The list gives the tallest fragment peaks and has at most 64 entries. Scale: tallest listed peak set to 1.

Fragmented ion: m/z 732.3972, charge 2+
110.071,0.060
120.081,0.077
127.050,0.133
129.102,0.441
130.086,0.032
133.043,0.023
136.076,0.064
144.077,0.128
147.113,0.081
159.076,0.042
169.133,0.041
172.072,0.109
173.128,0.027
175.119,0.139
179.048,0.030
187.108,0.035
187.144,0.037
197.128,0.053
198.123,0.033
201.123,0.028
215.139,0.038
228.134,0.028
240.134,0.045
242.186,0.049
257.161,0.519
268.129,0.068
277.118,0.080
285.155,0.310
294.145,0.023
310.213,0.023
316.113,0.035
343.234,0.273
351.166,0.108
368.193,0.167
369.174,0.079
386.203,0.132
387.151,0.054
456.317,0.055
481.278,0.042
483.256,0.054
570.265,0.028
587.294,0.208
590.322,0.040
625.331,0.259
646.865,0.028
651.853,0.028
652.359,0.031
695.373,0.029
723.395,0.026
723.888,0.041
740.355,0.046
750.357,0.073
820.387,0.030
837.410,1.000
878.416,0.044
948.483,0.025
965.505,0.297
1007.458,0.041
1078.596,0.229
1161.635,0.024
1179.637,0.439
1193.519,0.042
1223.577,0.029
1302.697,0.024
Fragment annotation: immonium Y (136.076), a1 (144.077), b1 (172.072), internal SL-CO (173.128), y1 (175.119), internal LT-CO (187.144), internal LT-H2O (197.128), internal SL (201.123), internal LT (215.139), internal LK (242.186), a2 (257.161), b2-NH3 (268.129), b2 (285.155), internal TLK (343.234), b3-H2O (368.193), b3-NH3 (369.174), b3 (386.203), internal PDSS (387.151), internal LTLK (456.317), b4-H2O (481.278), y8++ (483.256), y10++ (590.322), y5 (625.331), y11++ (646.865), parent-H2O++ (723.395), parent-NH3++ (723.888), y6 (740.355), y7-NH3 (820.387), y7 (837.410), y8-NH3 (948.483), y8 (965.505), y9 (1078.596), y10-H2O (1161.635), y10 (1179.637)
Top candidate: (cam)-NLTLKPDSSLYR, probability 0.80
Measured neutral mass: 1462.780 Da

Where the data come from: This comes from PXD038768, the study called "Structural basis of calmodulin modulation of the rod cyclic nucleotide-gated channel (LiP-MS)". Sample origin: Bos taurus. Sample conditions: material: rod outer segment membranes. Cleaved with trypsin. Setup: Orbitrap Exploris 480, HCD.